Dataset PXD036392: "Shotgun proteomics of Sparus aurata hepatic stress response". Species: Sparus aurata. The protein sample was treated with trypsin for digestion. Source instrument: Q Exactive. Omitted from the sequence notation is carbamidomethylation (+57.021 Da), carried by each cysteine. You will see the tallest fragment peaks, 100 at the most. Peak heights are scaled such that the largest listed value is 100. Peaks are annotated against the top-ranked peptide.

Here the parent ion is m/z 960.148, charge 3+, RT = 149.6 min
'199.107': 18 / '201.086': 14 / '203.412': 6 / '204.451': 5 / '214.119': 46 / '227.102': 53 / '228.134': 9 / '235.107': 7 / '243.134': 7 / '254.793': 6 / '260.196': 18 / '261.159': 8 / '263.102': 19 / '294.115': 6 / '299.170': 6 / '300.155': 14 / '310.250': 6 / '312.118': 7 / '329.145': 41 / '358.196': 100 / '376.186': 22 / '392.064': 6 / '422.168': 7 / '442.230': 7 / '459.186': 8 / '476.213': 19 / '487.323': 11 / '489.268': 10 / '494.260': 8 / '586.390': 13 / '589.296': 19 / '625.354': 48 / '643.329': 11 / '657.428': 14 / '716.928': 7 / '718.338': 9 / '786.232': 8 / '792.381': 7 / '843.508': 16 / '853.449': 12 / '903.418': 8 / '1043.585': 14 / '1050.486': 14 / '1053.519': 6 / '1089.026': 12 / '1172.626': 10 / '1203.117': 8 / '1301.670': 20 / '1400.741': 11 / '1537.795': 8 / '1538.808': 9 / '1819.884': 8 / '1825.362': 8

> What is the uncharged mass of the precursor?
2877.422 Da, from (m/z − 1.00728) × 3.

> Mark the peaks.
260.196 = y2, 487.323 = y4, 586.390 = y5, 657.428 = y6, 843.508 = y7, 1043.585 = y9, 1172.626 = y10, 1301.670 = y11, 1400.741 = y12, 1537.795 = y13, 1053.519 = y17²⁺, 1089.026 = y18²⁺, 214.119 = b2, 329.145 = b3, 476.213 = b4, 589.296 = b5, 312.118 = b3-NH3, 459.186 = b4-NH3, 299.170 = int(AVQ), 376.186 = int(DFL), 489.268 = int(DFLI), 1538.808 = y13 13C

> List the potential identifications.
- NVDFLIAEYFEHVEEAEWAVQVLK (confidence 99%)

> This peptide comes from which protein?
Betaine-homocysteine methyltransferase (LOC115592654, A0A671VFF0), residues 187 to 210; number of other genes with the same peptide: 3.

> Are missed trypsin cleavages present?
None.

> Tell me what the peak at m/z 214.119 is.
m/z 214.119 is due to b2, that is, the first 2 residues (NV), charge 1+.